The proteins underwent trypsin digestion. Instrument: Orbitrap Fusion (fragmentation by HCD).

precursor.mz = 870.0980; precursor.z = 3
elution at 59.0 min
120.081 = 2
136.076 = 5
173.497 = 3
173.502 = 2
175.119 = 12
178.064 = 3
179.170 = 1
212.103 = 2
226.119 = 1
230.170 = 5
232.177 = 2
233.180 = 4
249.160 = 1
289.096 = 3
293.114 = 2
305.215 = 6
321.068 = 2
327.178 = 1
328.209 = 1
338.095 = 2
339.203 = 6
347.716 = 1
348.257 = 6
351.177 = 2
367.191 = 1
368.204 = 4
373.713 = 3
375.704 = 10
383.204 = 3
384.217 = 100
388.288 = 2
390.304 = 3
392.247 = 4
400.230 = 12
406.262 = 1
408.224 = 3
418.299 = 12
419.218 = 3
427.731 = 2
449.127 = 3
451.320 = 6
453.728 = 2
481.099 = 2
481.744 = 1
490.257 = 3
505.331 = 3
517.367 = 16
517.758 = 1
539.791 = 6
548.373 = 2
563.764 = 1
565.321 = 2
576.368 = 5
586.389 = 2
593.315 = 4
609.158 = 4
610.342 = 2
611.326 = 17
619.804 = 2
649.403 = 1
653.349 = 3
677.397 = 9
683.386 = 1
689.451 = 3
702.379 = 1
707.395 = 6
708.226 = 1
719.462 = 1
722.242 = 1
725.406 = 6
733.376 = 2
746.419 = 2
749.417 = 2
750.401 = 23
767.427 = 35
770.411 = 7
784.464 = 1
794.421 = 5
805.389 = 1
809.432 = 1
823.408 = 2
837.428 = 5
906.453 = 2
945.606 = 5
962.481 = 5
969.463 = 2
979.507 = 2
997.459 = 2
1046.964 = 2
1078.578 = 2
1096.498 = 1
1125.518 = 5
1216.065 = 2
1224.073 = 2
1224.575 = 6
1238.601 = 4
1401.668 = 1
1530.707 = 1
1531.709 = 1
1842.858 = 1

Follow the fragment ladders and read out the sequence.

With m/z 870.0980 and charge 3+, the precursor has a neutral mass of 2607.272 Da.

With water plus a proton (19.018) as the starting point, the y ladder from the C-terminus reads:
y1 175.119: +156.101 = R
y3 400.230: +225.111 = a gap that could be P + Q
y 767.427: +367.197 = a gap, left open
y 979.507: +212.080 = a gap that could be D + P
y 1078.578: +99.071 = V
Last y ion to MH+: 1529.70 = a gap, left open

b ladder, read from the N-terminal end, beginning with a proton (1.007):
b1 418.299: +417.292 = L/I with the terminal +304.21
b2 517.367: +99.068 = V
b3 677.397: +160.030 = C(+57.02)
b4 837.428: +160.031 = C(+57.02)
b5 997.459: +160.031 = C(+57.02)
b6 1125.518: +128.059 = Q
b7 1238.601: +113.083 = L/I
b8 1401.668: +163.067 = Y
b9 1530.707: +129.039 = E

What the steps support is (tmtpro)-LVC(cam)C(cam)C(cam)QLYEV[212.080 Da][367.197 Da][225.111 Da]R; they leave the rest open. Read L as L or I.

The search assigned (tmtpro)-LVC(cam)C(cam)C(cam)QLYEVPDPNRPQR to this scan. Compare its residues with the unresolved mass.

212.080 Da is PD, whose residues add up to 212.080.
367.197 Da is PNR, whose residues add up to 367.197.
225.111 Da is PQ, whose residues add up to 225.111.
Calculated mass 2607.268 Da; observed 2607.272 Da.

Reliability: 99%
Peak identities:
136.076 immonium Y
175.119 y1
212.103 int PN
226.119 int PQ
289.096 int C(cam)Q
293.114 int YE
305.215 intact tag
321.068 int C(cam)C(cam)
327.178 y5-NH3++
368.204 int PNR
375.704 y6-NH3++
383.204 y3-NH3
384.217 y6++
390.304 a1
400.230 y3
418.299 b1
449.127 int C(cam)C(cam)Q
481.099 int C(cam)C(cam)C(cam)
481.744 y8-NH3++
490.257 y8++
517.367 b2
539.791 y9++
593.315 int PNRPQ
609.158 int C(cam)C(cam)C(cam)Q
649.403 a3
653.349 y5-NH3
677.397 b3
733.376 y12-H2O++
750.401 y6-NH3
767.427 y6
809.432 a4
837.428 b4
962.481 y8-NH3
969.463 a5
979.507 y8
997.459 b5
1078.578 y9
1125.518 b6
1238.601 b7
1401.668 b8
1530.707 b9
1531.709 b9 M+1